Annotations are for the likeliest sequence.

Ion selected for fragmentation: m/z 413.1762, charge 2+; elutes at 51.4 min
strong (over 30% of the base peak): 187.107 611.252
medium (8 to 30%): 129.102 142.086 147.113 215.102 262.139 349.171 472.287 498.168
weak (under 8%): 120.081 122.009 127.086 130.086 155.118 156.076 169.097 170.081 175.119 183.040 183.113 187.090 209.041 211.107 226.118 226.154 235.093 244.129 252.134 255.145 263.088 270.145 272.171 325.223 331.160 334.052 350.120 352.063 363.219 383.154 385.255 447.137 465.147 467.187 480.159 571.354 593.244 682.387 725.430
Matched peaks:
129.102  y1-H2O+
130.086  y1-NH3+
147.113  y1+
187.107  a2+
215.102  b2+
235.093  internal LC[Methylthio]-CO
244.129  y2-H2O+
262.139  y2+
263.088  internal LC[Methylthio]
331.160  y3-H2O+
334.052  internal C[Methylthio]SD-H2O
349.171  y3+
350.120  internal LC[Methylthio]S
352.063  internal C[Methylthio]SD
465.147  internal LC[Methylthio]SD
480.159  y4-H2O+
498.168  y4+
593.244  y5-H2O+
611.252  y5+
Best candidate: DVLC[Methylthio]SDK (99%)
Modifications: methylthio (MMTS) blocking on C4 | Chemical formula: C32H56N8O13S2 | Precursor error: -3.6 ppm | Explained intensity: 72% | Cleavages seen: 5 of 6 | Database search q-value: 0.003 | Measured neutral mass: 824.338 Da | Cleavage: one end was not made by the enzyme | Order taken from the database: D1-V2

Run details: The sample material stems from Marchantia polymorpha. Proteolysis was carried out with trypsin. Fragmentation was carried out by HCD, with Orbitrap Exploris 480 as the instrument.